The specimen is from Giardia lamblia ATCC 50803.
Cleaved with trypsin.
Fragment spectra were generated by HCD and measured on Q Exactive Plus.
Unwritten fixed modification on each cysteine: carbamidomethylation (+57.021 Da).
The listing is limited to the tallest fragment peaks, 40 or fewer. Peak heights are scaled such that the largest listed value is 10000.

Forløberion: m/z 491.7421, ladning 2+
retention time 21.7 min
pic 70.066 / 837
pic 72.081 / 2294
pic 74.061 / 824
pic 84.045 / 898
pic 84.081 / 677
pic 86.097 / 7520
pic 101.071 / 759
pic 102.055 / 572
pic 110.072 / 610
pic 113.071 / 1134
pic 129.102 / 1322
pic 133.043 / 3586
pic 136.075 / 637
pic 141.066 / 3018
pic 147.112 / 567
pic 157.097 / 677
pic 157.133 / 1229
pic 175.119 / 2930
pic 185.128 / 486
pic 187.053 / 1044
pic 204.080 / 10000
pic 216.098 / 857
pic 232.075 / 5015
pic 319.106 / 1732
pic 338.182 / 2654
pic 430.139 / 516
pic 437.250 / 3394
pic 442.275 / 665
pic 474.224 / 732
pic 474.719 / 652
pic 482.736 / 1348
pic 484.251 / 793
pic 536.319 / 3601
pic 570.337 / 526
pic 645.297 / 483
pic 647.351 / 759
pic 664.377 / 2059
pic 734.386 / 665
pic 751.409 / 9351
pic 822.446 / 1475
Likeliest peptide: CASQVVYR (confidence 99%)
Error: -0.6 ppm | Matched intensity: 70% | Protein: Arginine deiminase (GL50803_00112103, E2RU36) | Taxon: Giardia intestinalis | Measured neutral mass: 981.470 Da | Order taken from the database: none
Assigned peaks: 204.080 a2, 751.409 y6, 232.075 b2, 536.319 y4, 133.043 a1, 437.250 y3, 175.119 y1, 338.182 y2, 72.081 Imm-V, 664.377 y5, 319.106 b3, 822.446 y7, 482.736 prec-H2O 2+, 84.045 Imm-Q-NH3, 216.098 internal-SQ, 101.071 Imm-Q, 647.351 y5-NH3, 734.386 y6-NH3, 136.075 Imm-Y, 430.139 b4-NH3, 645.297 b6